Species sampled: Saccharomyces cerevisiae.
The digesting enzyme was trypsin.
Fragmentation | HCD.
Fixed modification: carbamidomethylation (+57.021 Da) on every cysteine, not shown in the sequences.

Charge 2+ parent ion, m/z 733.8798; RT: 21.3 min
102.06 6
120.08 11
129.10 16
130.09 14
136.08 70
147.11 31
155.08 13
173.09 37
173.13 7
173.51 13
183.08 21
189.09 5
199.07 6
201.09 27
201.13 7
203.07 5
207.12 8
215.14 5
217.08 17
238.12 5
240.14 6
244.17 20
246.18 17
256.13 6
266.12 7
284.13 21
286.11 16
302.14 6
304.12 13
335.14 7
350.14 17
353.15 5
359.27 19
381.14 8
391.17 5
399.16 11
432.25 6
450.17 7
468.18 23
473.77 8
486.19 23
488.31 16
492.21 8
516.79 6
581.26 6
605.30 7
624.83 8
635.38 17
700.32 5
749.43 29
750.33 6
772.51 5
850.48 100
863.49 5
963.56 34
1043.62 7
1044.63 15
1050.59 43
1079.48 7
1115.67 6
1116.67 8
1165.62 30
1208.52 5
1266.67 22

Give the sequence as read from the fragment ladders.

Since the precursor at m/z 733.8798 has charge 2+, its neutral mass is 1465.745 Da.

y ions, from the C-terminus, starting at water plus a proton (19.018):
y1 147.11: +128.09 = K
y2 246.18: +99.07 = V
y3 359.27: +113.09 = L/I
y4 488.31: +129.04 = E
y5 635.38: +147.07 = F
y6 749.43: +114.05 = N
y7 850.48: +101.05 = T
y8 963.56: +113.08 = L/I
y9 1050.59: +87.03 = S
y10 1165.62: +115.03 = D
y11 1266.67: +101.05 = T
Delta mass, final y ion to intact peptide (MH+): 200.08 = a mass that would fit A + E

b ladder from the N-terminus, baseline proton = 1.007:
b2 201.09: +200.08 = a mass that would fit A + E
b3 302.14: +101.05 = T

What the steps support is [gap 200.08]TDSLTNFELVK; they leave the rest open. L = Leu or Ile.

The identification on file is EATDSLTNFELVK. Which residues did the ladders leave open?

The gap of 200.08 is EA, calculated 200.080.
Peptide mass: 1465.730 Da (calculated).

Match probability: 99%
Marked peaks:
850.48  y7
1050.59  y9
173.09  a2
963.56  y8
147.11  y1
1165.62  y10
749.43  y6
201.09  b2
486.19  b5-H2O
1266.67  y11
183.08  b2-H2O
284.13  b3-H2O
359.27  y3
217.08  int TD
635.38  y5
246.18  y2
488.31  y4
129.10  y1-H2O
286.11  int TDS-H2O
130.09  y1-NH3
304.12  int TDS
120.08  Imm-F
399.16  b4-H2O
473.77  y8-NH3++
624.83  y11-H2O++
492.21  int TNFE
201.13  int SL
173.13  int SL-CO
102.06  a1
516.79  y9-H2O++
302.14  b3
199.07  int TD-H2O
189.09  int TD-CO
203.07  int DS
700.32  b7-H2O
215.14  int LT
391.17  int NFE